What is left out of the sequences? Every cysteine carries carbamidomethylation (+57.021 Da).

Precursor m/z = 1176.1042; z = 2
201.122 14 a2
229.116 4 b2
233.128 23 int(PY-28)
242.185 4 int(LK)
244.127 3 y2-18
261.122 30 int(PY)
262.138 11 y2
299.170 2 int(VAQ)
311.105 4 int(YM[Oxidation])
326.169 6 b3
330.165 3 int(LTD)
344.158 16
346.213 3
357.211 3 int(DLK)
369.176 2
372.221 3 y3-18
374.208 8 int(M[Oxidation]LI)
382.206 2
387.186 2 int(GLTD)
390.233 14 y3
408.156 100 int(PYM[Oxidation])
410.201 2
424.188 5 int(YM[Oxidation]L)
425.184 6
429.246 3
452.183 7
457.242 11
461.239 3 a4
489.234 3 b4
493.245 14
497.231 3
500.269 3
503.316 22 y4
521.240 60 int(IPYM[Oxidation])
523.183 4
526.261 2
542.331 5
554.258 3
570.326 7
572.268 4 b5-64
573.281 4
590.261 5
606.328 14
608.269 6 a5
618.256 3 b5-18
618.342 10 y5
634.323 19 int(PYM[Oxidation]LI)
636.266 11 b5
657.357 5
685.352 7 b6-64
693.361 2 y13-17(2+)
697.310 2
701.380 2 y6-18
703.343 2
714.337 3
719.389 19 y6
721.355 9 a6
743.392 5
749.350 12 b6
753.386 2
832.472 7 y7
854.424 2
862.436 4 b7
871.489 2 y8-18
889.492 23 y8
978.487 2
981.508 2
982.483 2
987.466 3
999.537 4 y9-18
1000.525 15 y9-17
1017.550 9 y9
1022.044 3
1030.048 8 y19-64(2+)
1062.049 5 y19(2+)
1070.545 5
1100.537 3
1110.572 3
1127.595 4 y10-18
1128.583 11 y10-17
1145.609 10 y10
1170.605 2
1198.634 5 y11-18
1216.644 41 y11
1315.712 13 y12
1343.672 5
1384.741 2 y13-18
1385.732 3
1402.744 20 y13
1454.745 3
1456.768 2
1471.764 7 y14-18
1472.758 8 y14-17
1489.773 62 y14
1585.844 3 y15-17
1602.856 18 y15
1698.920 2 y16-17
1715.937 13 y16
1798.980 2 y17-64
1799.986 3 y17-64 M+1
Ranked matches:
#1 DIPYM[Oxidation]LISSVAQQGLTDLKDK - confident
PTMs: oxidation on M5; Formula: C103H171N25O35S; Theoretical neutral mass: 2350.2090 Da; Error: -6.4 ppm; Bonds covered: 18 of 20; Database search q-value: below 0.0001; Protein match: GTPase Obg (obg, A5FMX0); Protein positions: 306-326; Neutral mass: 2350.194 Da

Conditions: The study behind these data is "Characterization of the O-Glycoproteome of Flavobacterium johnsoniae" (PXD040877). Material from Flavobacterium johnsoniae UW101 was analysed. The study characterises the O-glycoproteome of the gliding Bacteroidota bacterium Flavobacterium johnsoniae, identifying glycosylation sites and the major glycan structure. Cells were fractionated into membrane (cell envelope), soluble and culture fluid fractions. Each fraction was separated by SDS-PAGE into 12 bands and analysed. Sample conditions: strain: UW101; material: soluble fraction; extract: SDS-PAGE gel bands, trypsin digest. The proteins were cleaved with trypsin. The instrument in this experiment was Orbitrap Fusion Lumos.